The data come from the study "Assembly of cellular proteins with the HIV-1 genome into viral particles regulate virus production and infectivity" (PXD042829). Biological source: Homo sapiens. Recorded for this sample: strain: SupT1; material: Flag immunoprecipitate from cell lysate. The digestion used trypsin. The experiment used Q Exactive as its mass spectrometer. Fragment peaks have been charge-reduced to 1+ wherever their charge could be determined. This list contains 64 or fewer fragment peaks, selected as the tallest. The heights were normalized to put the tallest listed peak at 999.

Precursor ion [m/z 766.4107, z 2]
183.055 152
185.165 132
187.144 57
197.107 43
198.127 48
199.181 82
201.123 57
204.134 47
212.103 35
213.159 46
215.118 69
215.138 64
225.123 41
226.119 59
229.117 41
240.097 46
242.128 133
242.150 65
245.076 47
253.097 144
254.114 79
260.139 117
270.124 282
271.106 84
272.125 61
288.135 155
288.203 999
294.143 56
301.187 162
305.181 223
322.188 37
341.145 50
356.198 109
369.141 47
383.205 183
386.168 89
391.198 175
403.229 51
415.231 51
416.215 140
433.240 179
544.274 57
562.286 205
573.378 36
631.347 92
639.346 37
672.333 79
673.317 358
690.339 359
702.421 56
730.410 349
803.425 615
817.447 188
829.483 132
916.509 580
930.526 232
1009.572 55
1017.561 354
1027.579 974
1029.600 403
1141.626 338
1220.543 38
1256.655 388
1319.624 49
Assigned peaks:
- y2+, 288.203
- b3+, 391.198
- y3+, 403.229
- y5+, 631.347
- y6+, 730.410
- y7+, 829.483
- y8+, 930.526
- y9-H2O+, 1009.572
- y9+, 1027.579
- y10+, 1141.626
- y11+, 1256.655
Rank 1: FKDNPTVVVEDLR
P(correct): 0.99
Runners-up: none in contention
Molecular formula: C68H110N18O22 | Matched intensity: 35% | Measured neutral mass: 1530.807 Da | Order not shown by the fragments: F1-K2, V9-E10, L12-R13